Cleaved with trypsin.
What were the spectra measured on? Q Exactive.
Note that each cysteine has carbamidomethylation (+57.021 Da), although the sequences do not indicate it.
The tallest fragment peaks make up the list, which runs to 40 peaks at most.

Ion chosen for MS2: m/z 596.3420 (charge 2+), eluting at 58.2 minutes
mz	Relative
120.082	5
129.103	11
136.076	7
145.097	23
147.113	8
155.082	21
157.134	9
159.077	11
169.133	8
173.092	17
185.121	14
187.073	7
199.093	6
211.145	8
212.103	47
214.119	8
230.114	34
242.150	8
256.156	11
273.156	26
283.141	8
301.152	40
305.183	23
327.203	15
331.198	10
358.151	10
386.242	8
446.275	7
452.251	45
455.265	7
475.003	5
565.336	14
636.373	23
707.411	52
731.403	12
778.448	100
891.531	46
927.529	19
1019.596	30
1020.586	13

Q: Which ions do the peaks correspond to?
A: y1 +K (147.113) | y3 +GT (305.183) | y4 +F (452.251) | y5 +I (565.336) | y6 +A (636.373) | y7 +A (707.411) | y8 +A (778.448) | y9 +I (891.531) | y11 +GA (1019.596) | b2 +AT (173.092) | b3 +G (230.114) | b4 +A (301.152) | y1-H2O (129.103) | b2-H2O (155.082) | b3-H2O (212.103) | b4-H2O (283.141) | a2 (145.097) | a4 (273.156) | internal TG (159.077) | internal AAA (214.119) | internal GAI (242.150) | internal AIAA (327.203) | F immonium (120.082)

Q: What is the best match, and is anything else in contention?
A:
1. ATGAIAAAIFGTK | 99%

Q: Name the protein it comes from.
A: Tellurite resistance TerB family protein (BruAb1_0886, Q57DN3), residues 40 to 52.